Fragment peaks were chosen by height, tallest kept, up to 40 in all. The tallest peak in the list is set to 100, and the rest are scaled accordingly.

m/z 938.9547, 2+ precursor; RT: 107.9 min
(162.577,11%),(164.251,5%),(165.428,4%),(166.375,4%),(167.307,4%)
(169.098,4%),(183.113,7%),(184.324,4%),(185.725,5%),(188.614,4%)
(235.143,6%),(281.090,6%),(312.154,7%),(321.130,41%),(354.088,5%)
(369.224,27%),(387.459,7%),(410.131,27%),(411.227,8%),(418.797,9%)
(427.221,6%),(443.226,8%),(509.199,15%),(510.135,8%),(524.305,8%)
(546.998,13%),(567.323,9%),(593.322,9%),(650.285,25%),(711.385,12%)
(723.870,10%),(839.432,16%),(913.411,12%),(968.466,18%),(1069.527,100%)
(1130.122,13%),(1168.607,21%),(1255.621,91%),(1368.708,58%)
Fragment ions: 183.113 -> b2-H3PO4; 281.090 -> b2; 312.154 -> b3-H3PO4; 369.224 -> y3; 410.131 -> b3; 411.227 -> b4-H3PO4; 509.199 -> b4; 524.305 -> b5-H3PO4; 567.323 -> y5; 711.385 -> y7; 839.432 -> y8; 968.466 -> y9; 1069.527 -> y10; 1168.607 -> y11; 1255.621 -> y12; 1368.708 -> y13
Plausible peptides:
* S(ph)LEVLSVTEQGSPTPPR (prob. 99%)
Molecular formula: C77H130N21O31P
Precursor mass error: -1.6 ppm
Share of listed intensity explained: 67%
Bonds covered: 11 of 16
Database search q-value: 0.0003

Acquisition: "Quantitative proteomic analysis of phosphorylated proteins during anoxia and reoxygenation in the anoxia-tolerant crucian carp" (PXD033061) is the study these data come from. The biological source of the sample is Carassius carassius. Experimental condition: material: brain; extract: phosphopeptides (TiO2 enrichment). Peptides were generated by digestion with trypsin. What were the spectra measured on? Q Exactive.